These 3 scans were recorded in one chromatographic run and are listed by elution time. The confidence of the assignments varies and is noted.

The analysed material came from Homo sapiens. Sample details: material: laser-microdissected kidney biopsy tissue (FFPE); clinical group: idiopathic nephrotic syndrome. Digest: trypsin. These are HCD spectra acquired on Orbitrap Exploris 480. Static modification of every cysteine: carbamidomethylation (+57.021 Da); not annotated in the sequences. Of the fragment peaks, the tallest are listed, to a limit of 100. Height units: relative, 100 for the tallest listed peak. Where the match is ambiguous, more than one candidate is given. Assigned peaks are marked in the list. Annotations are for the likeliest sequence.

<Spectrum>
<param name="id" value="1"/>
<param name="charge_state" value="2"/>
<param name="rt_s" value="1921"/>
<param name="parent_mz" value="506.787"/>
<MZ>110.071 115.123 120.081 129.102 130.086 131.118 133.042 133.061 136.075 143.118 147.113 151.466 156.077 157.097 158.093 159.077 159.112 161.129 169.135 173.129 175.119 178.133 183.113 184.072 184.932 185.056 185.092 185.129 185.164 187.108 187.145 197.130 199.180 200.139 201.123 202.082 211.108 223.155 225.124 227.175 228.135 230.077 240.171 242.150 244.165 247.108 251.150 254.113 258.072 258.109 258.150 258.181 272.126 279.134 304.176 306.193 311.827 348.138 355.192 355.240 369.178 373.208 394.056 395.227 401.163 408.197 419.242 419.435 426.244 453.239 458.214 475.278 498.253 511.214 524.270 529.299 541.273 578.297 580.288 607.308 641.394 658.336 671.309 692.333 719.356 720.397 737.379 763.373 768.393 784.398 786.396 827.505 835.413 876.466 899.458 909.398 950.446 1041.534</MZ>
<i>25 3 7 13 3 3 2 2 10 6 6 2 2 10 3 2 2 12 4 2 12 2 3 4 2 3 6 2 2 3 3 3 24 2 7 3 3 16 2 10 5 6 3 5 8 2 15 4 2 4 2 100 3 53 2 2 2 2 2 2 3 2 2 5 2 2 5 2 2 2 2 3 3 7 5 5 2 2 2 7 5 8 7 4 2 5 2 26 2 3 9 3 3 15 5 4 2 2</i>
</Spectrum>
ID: unidentified

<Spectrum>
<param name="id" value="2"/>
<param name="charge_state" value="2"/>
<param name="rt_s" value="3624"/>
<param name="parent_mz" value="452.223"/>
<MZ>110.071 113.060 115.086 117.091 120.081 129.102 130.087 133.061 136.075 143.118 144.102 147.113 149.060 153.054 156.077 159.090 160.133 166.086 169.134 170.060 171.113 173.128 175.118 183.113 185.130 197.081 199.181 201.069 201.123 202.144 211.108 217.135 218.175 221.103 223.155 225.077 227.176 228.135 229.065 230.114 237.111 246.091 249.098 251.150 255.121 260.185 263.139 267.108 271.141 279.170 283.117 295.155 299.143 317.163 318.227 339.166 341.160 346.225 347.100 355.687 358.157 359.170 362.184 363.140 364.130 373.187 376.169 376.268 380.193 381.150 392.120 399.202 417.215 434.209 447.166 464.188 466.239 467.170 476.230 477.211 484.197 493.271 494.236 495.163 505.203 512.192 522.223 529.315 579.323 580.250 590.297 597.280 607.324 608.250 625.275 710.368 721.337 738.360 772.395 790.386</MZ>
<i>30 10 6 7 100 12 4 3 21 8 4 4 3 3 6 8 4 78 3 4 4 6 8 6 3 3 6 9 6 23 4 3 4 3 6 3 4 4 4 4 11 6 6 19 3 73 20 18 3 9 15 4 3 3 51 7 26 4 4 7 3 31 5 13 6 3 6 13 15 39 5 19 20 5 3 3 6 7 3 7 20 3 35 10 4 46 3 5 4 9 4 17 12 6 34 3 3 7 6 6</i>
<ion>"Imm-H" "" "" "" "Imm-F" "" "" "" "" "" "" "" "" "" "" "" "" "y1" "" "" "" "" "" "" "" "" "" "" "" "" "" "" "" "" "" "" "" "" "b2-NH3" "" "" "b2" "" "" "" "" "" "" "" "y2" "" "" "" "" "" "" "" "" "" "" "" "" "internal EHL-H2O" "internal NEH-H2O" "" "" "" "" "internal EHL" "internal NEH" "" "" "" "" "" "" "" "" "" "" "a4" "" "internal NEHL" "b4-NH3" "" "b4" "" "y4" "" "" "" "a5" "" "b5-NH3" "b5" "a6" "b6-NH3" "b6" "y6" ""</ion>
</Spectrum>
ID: MNEHLLF
Conf.: high
Lower-ranked matches: nothing close
From protein: Low-density lipoprotein receptor-related protein 2 (LRP2, P98164); Protein's organism: Homo sapiens

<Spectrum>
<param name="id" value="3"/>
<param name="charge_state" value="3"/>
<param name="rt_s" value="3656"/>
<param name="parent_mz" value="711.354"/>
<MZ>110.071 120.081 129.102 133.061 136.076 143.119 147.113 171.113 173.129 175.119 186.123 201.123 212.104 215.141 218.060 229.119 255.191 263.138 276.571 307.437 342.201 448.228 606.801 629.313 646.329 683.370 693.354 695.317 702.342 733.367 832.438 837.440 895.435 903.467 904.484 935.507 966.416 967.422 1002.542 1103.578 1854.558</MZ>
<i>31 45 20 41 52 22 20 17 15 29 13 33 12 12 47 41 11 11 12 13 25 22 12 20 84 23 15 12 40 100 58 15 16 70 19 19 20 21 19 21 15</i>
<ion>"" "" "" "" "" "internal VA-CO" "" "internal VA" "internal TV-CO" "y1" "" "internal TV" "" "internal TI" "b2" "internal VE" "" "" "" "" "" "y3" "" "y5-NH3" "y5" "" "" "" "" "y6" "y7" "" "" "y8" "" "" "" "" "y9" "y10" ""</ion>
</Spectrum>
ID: GCPTTVANVETVAVSPTICR
Conf.: fairly high
Lower-ranked matches: nothing close
From protein: NADH dehydrogenase [ubiquinone] flavoprotein 1, mitochondrial (NDUFV1, P49821); Protein's organism: Homo sapiens